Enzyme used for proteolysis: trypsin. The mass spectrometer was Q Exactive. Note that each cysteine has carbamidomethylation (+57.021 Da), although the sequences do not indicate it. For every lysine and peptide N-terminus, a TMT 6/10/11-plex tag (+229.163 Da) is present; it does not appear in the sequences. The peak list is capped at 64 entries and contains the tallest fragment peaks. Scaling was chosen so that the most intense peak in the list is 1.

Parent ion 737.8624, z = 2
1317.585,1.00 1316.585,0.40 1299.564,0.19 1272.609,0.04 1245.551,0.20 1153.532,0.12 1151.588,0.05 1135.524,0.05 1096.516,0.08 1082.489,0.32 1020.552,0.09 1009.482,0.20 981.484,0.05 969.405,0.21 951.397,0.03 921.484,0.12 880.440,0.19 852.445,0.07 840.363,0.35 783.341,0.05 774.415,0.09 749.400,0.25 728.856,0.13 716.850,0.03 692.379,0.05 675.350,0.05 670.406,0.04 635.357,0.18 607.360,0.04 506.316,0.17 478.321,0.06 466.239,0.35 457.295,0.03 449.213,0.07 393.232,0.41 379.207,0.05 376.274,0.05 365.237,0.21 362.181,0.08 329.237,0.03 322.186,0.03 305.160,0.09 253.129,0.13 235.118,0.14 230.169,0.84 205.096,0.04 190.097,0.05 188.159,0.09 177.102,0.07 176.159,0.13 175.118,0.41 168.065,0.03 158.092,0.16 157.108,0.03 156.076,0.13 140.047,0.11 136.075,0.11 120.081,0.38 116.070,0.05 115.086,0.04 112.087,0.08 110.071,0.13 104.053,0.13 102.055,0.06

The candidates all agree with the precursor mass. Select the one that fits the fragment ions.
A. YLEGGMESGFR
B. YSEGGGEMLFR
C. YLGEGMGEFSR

Option A: YLEGGMESGFR.

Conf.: near certain, 99%
Peaks accounted for: E immonium = 102.055, M immonium = 104.053, R-NH3 immonium = 112.087, F immonium = 120.081, Y immonium = 136.075, y1-H2O = 157.108, y1-NH3 = 158.092, y1 = 175.118, GF-CO internal = 177.102, GF internal = 205.096, tag ion = 230.169, y2-NH3 = 305.160, y2 = 322.186, y3-NH3 = 362.181, a1 = 365.237, y3 = 379.207, b1 = 393.232, y4-NH3 = 449.213, y4 = 466.239, a2 = 478.321, b2 = 506.316, a3 = 607.360, b3 = 635.357, b4 = 692.379, prec-H2O(2+) = 728.856, b5 = 749.400, y7 = 783.341, y8 = 840.363, a6 = 852.445, b6 = 880.440, y9-H2O = 951.397, y9 = 969.405, a7 = 981.484, b7 = 1009.482, y10 = 1082.489, b8 = 1096.516, b9-H2O = 1135.524, b9 = 1153.532